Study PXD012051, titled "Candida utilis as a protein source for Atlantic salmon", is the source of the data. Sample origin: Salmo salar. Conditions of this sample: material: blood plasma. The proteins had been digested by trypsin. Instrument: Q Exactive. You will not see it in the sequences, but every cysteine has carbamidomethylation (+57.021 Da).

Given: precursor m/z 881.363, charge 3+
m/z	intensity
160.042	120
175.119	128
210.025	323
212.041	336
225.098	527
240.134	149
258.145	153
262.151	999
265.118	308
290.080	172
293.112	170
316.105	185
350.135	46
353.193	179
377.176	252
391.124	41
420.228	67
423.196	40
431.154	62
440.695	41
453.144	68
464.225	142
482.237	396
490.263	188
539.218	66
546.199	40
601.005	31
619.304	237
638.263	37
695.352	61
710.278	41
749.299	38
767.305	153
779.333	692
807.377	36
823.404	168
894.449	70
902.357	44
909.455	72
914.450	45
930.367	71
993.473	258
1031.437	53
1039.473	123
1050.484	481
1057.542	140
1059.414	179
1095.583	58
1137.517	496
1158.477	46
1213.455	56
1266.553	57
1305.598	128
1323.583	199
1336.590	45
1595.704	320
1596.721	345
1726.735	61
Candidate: YECEKGYEMEGESGLTCEIDSR - firm
Formula: C107H164N28O44S3 | Theoretical neutral mass: 2641.0618 Da | Intensity explained: 56% | Bond coverage: 18 of 21 | Species: Salmo salar | Neutral mass: 2641.067 Da | Residues whose order the peaks leave open: Y1-E2, E4-K5, M9-E10
Matched peaks:
175.119 y1
240.134 internal EK-H2O
258.145 internal EK
262.151 y2
265.118 a2
290.080 internal EC
293.112 b2
350.135 internal GYE
377.176 y3
440.695 y7++
453.144 b3
490.263 y4
619.304 y5
710.278 b5
749.299 b6-H2O
767.305 b6
779.333 y6
930.367 b7
993.473 y8
1050.484 y9
1059.414 b8
1137.517 y10
1266.553 y11
1323.583 y12